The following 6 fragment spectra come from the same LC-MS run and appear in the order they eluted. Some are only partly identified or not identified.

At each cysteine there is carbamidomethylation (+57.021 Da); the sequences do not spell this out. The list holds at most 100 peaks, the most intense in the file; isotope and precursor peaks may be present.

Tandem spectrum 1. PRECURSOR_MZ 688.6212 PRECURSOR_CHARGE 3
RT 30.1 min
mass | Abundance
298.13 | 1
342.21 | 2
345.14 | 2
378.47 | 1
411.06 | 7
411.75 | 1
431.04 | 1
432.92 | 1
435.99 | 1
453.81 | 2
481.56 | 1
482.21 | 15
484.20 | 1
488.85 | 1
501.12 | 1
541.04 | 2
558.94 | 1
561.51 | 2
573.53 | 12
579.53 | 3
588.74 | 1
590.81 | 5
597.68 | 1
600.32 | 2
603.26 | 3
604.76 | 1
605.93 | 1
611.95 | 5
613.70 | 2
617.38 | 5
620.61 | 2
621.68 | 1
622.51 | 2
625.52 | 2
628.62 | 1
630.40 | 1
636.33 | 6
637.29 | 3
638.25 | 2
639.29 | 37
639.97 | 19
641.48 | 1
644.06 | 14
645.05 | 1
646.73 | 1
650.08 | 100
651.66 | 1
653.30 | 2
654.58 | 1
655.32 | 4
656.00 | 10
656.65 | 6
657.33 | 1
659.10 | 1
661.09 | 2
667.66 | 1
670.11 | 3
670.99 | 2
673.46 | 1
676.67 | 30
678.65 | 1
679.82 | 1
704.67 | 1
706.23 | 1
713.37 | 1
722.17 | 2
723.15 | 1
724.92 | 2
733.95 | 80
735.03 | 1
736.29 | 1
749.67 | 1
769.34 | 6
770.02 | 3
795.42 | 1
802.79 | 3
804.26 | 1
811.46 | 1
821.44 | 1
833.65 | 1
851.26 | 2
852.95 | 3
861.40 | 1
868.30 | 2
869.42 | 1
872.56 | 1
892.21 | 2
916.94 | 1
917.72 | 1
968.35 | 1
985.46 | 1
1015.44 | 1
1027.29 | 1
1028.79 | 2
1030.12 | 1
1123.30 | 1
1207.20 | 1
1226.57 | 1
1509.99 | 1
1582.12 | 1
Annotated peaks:
- y3, 345.14
- y13^2, 733.95
- y14^2, 769.34
- y15^2, 852.95
- y16^3, 611.95
- y12-98^2, 636.33
- y16-98^3, 579.53
- y10^2 or b11-98^2, 573.53
- y17-18^3 or y17-17^3, 639.97
- y12-18^2 or y12-17^2, 676.67
- precursor-98^3, 656.00
Interpretation: ETES(ph)APGS(ph)PRAVT(ph)PVPTK
Match probability: 85%
Alternative assignments: ETES(ph)APGS(ph)PRAVTPVPT(ph)K [10%]
Matched intensity: 37%; Neutral mass: 2062.842 Da

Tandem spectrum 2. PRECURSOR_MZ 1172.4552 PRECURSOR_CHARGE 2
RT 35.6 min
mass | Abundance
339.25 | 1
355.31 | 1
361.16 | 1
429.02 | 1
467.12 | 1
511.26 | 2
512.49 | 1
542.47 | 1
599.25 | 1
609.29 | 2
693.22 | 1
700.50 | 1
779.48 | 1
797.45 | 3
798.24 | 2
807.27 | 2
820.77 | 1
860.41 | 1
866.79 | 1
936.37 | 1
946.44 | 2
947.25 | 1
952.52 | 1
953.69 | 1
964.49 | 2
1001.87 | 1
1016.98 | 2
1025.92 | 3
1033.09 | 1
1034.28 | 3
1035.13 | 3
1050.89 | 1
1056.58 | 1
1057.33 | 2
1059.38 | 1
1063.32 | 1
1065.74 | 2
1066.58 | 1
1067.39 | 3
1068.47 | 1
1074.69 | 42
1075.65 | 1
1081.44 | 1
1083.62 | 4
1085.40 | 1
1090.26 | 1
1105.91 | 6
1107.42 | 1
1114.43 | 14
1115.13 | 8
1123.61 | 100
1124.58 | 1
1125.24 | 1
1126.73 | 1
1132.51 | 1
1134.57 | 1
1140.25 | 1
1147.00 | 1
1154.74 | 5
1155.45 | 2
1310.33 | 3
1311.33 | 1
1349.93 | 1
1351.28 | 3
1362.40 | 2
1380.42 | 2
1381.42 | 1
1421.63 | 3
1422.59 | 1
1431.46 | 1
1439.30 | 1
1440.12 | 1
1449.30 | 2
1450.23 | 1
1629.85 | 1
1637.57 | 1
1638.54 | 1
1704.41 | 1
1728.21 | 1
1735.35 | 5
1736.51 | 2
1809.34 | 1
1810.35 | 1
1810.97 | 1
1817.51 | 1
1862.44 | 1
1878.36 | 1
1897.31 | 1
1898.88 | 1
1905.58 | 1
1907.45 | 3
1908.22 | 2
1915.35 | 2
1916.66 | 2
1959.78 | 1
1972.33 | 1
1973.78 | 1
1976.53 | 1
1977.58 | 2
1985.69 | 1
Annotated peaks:
- y8, 797.45
- y9, 964.49
- y12, 1310.33
- y17, 1907.45
- b8, 1034.28
- y13-18, 1421.63
- b3-98, 339.25
- b5-98, 511.26
- b7-98, 807.27
- b8-98, 936.37
- b9-98, 1067.39
- precursor-98^2, 1123.61
- b9-98+i, 1068.47
- y12+i, 1311.33
Interpretation: RLS(ph)GDS(ph)EEMSQS(ph)PTGLGQPK
Match probability: 95%
Matched intensity: 44%; Neutral mass: 2342.896 Da

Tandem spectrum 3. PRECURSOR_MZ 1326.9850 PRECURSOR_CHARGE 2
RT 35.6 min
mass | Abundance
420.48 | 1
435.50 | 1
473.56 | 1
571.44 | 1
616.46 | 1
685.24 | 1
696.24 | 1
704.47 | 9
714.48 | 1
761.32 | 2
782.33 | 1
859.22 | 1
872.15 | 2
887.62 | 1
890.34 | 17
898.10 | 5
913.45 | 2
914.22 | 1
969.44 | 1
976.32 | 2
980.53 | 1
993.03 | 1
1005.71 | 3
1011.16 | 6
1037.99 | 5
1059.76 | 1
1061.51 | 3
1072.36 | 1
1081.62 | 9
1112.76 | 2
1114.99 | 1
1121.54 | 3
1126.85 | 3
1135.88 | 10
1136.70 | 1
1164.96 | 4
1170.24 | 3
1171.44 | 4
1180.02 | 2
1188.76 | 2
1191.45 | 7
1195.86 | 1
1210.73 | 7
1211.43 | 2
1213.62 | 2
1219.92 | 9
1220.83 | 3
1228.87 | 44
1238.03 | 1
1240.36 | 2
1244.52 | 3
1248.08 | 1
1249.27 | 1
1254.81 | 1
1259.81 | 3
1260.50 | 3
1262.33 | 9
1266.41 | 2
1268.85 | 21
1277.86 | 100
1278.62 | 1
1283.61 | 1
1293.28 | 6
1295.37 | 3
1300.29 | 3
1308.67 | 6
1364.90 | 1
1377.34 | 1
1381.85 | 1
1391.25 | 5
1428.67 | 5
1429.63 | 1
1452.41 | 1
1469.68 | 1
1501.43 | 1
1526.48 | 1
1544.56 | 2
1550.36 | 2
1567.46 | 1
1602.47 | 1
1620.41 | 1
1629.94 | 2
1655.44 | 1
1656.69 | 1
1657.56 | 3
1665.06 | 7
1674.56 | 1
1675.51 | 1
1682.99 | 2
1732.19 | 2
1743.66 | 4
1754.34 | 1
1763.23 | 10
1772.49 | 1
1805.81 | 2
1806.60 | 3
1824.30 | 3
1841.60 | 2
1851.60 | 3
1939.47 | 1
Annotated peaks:
- y7, 704.47
- y9, 890.34
- y12, 1191.45
- y13, 1262.33
- y16, 1657.56
- y21^2, 1135.88
- y22^2, 1219.92
- b11, 1391.25
- b15, 1763.23
- y13-18, 1244.52
- y18-98, 1841.60
- y21-18^2, 1126.85
- b8-98, 898.10
- b9-98, 1011.16
- b11-98, 1293.28
- b14-98, 1550.36
- b17-98, 1851.60
- precursor-98^2, 1277.86
Interpretation: TNS(ph)PAYS(ph)DIS(ph)DAGEDGEGKVDSAK
Match probability: 85%
Matched intensity: 49%; Neutral mass: 2651.955 Da

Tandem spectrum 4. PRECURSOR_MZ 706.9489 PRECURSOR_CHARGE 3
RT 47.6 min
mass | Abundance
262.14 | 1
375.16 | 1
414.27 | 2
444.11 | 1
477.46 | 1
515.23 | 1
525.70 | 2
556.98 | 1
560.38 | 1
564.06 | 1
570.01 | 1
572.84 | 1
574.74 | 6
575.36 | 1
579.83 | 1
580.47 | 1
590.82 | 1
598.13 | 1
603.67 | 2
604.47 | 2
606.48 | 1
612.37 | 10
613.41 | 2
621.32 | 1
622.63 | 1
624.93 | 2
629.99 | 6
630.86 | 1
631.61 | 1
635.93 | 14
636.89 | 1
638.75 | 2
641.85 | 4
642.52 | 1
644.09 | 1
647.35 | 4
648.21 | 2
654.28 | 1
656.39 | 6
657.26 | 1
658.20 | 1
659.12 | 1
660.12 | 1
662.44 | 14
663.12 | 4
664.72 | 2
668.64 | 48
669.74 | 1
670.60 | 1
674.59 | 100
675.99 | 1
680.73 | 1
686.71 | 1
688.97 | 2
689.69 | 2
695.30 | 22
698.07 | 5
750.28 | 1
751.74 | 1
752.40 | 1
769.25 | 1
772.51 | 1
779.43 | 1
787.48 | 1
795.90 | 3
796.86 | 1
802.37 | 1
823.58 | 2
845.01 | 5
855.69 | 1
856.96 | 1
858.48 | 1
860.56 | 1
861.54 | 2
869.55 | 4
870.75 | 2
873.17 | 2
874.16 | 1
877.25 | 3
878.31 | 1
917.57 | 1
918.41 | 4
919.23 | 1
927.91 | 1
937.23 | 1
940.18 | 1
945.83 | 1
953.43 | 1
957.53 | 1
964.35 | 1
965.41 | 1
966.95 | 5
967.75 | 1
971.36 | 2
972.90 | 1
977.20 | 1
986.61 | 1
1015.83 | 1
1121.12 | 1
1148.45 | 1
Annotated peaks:
- y7, 877.25
- y10^2, 574.74
- y15^2, 845.01
- y17^2, 966.95
- b8, 971.36
- y6-98, 612.37
- y15-98^2, 795.90
- y16-98^2, 869.55
- b12-98^2, 656.39
- precursor-98^3, 674.59
- y7+i, 878.31
Interpretation: WPFSGKTS(ph)PSSS(ph)PAS(ph)LSR
Match probability: 20%
Alternative assignments: WPFS(ph)GKTSPSSS(ph)PAS(ph)LSR [20%]; WPFS(ph)GKTSPSSS(ph)PASLS(ph)R [20%]; WPFSGKTS(ph)PSSS(ph)PASLS(ph)R [15%]
Neutral mass: 2117.825 Da

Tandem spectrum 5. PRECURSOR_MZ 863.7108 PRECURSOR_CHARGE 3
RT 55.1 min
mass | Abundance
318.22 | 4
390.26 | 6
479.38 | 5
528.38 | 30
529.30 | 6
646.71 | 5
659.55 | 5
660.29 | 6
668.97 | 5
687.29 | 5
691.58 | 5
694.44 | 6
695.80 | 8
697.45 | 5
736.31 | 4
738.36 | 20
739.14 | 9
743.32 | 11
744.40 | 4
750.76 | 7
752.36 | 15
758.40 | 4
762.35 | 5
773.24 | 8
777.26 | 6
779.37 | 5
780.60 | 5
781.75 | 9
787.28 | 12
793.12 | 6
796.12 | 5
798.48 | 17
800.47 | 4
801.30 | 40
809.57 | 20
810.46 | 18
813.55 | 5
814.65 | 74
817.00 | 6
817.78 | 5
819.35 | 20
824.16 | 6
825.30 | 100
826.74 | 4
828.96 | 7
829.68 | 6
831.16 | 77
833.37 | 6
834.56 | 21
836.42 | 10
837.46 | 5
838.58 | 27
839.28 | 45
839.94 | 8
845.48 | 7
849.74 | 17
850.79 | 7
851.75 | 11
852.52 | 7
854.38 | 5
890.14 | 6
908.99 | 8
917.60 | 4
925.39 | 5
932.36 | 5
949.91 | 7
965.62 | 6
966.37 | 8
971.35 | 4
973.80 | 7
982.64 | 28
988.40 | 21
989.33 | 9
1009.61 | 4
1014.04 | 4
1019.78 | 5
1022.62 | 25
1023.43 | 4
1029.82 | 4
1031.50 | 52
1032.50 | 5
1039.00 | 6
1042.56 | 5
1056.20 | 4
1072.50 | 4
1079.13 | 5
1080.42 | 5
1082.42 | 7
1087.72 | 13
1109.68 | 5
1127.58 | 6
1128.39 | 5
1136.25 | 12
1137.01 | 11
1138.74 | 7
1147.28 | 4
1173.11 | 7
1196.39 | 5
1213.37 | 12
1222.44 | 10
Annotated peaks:
- y3, 318.22
- y5, 528.38
- y7, 773.24
- y9, 988.40
- b6, 736.31
- b13^2, 801.30
- b16^2, 966.37
- b17^2, 1031.50
- b21^2, 1222.44
- b12-98^2, 695.80
- b13-98^2, 752.36
- b14-98^2, 809.57
- b17-18^2, 1022.62
- b19-98^2, 1087.72
- b21-98^2, 1173.11
- b17-98^2 or y17-18^2, 982.64
- precursor-98^3, 831.16
- y5+i, 529.30
- y9+i, 989.33
Interpretation: AQLS(ph)KQSS(ph)FAS(ph)LLNTNMPIGNK
Match probability: 50%
Alternative assignments: AQLS(ph)KQS(ph)SFAS(ph)LLNTNMPIGNK [35%]; AQLS(ph)KQS(ph)S(ph)FASLLNTNMPIGNK [5%]
Neutral mass: 2588.111 Da

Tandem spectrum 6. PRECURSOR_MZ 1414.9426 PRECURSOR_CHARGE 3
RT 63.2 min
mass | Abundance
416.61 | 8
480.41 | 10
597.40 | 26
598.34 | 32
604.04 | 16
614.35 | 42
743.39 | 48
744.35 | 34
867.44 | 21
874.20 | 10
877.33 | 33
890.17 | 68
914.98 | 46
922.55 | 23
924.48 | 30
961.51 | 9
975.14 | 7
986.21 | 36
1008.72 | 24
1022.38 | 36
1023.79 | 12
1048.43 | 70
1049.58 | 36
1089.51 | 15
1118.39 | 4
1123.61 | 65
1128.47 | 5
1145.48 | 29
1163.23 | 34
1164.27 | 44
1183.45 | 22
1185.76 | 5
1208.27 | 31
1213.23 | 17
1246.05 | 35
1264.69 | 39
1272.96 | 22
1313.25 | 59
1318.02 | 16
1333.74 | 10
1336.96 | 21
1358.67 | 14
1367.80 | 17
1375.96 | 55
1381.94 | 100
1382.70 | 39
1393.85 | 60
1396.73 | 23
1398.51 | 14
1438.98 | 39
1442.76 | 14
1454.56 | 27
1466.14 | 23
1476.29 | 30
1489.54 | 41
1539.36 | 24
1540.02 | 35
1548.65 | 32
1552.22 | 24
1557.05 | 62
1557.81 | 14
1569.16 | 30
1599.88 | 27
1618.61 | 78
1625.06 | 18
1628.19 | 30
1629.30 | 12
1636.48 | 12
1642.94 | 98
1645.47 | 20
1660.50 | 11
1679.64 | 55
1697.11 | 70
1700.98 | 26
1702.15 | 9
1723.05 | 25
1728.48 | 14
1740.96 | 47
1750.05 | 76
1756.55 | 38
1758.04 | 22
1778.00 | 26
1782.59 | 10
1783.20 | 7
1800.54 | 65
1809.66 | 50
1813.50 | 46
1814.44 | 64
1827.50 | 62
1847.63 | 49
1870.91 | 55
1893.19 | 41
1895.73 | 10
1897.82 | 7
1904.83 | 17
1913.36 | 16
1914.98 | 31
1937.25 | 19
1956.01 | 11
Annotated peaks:
- y6, 614.35
- y7, 743.39
- y8, 890.17
- y9, 961.51
- y10, 1048.43
- y12, 1264.69
- y16^2, 867.44
- y23^2, 1208.27
- y24^2, 1272.96
- y25^2, 1336.96
- y27^2, 1466.14
- y30^2, 1642.94
- y33^2, 1778.00
- y34^2, 1870.91
- b28^2, 1489.54
- b29^2, 1540.02
- b33^2, 1750.05
- b34^2, 1814.44
- b36^2, 1913.36
- y11-18, 1145.48
- b16-18, 1679.64
- b33-98^2, 1700.98
- precursor-98^3, 1381.94
- y10+i, 1049.58
Interpretation: DVAGASWGNVS(ph)GEEEEEEDGPAVLVEQLTDSAM(ox)EPTGPSR selected as M+2
Match probability: 75%
Alternative assignments: DVAGAS(ph)WGNVSGEEEEEEDGPAVLVEQLTDSAM(ox)EPTGPSR selected as M+2 [10%]; DVAGASWGN(deam)VS(ph)GEEEEEEDGPAVLVEQLTDSAM(ox)EPTGPSR selected as M+1 [5%]
Neutral mass: 4241.806 Da (M+2 peak)

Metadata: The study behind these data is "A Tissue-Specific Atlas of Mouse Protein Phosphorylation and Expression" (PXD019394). The sample analysed here came from Mus musculus. Part of a tissue atlas of mouse protein expression and phosphorylation across nine tissues. These runs hold brain protein expression profiled by GeLC-MS, with 12 gel slices, and testis phosphoproteome profiled by SCX fractionation and IMAC enrichment, with 12 fractions each injected twice. The sample: run type: fraction series; material: testis; extract: phosphopeptides, SCX-IMAC enrichment; fraction: 2. The digesting enzyme was trypsin. Fragmentation by CID; spectra measured on LTQ Orbitrap. MS2 resolution: low (0.5 m/z tolerance).